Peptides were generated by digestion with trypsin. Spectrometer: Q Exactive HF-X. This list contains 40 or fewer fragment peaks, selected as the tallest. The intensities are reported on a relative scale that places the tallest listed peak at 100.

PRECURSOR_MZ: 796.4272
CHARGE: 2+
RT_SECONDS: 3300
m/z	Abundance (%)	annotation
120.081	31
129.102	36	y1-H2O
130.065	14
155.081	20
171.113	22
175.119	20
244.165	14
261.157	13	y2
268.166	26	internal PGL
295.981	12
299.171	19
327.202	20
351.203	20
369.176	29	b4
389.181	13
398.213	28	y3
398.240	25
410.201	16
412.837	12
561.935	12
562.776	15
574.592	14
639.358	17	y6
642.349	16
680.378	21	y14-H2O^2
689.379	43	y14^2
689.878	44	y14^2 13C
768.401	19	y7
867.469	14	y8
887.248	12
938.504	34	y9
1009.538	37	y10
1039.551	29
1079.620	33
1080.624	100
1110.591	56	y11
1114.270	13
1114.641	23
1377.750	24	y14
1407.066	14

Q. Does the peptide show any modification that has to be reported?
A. Yes, acetylation on the N-terminus.

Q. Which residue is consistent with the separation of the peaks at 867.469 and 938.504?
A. Here the gap is 71.035, a match for alanine (A) with its residue mass of 71.037.

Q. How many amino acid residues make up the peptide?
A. 16 amino acid residues.

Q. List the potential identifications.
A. (ac)-TAPGLTAAVEGIAHNK (99%)

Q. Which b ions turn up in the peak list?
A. b4.

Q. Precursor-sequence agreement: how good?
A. The calculated m/z equals 796.4256; accordingly, the error equals +2.1 ppm.